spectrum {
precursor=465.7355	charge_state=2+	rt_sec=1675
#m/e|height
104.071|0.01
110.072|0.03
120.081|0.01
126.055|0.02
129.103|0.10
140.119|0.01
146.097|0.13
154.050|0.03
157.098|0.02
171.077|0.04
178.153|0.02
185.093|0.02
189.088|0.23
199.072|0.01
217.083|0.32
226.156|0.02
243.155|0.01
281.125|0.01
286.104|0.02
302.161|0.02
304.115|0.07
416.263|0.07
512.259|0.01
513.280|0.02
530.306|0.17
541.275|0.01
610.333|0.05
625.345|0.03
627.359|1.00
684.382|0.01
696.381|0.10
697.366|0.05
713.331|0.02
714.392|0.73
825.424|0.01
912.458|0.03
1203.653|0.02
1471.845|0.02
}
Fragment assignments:
y6 627.359
y7 714.392
b2 217.083
a2 189.088
y5 530.306
y7-H2O 696.381
b3 304.115
y4 416.263
y6-NH3 610.333
y7-NH3 697.366
internal SP-CO 157.098
b3-H2O 286.104
internal SP 185.093
y5-NH3 513.280
y8-H2O 825.424
b2-H2O 199.072
First choice: SESPNGRIA, very high, 99%
Mods: none
Molecular formula: C37H63N13O15
Monoisotopic mass: 929.4567 Da
Precursor mass error: -0.2 ppm
Explained intensity: 83%
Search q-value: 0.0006
Source protein: Lipid droplet-associated hydrolase (LDAH, Q9H6V9)
Precursor neutral mass: 929.456 Da
Order not shown by the fragments: S1-E2, G6-A9

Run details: Organism(s): Homo sapiens. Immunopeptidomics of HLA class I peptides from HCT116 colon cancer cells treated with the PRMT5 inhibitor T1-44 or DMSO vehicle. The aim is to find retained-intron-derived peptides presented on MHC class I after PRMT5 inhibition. The peptides were not produced by a protease digestion step. The instrument in this experiment was Orbitrap Fusion Lumos.